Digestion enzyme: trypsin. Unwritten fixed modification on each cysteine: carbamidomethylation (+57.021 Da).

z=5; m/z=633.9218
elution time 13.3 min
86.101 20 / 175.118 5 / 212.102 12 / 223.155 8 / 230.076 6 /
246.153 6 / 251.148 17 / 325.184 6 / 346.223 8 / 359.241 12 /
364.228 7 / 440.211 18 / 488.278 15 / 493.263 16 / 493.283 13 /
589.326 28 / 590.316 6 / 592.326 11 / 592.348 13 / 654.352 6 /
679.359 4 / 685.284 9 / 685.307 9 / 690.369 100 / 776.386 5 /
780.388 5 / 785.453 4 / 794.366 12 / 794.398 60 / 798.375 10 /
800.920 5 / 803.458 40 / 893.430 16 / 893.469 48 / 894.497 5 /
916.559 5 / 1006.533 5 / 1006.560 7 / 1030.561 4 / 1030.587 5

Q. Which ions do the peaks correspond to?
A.
ion	m/z
y1	175.118
y2	246.153
y3	359.241
y4	488.278
y5	589.326
y6	690.369
y7	803.458
y8	916.559
y9	1030.587
y14^2	800.920
b2	251.148
b3	364.228
b4	493.283
b5	592.348
b7	794.398
b8	893.469
b9	1006.560
y7-H2O	785.453
b3-H2O	346.223
b7-H2O	776.386
a2	223.155
int. PN	212.102
int. ND	230.076
int. PNL	325.184
int. PNLD	440.211

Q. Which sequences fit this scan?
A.
* HLIEVSDVINDTTQPNLDMNLLTTEIAR	0.99

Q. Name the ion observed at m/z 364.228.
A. That peak, m/z 364.228, is b3: the first 3 residues (HLI), charge 1+.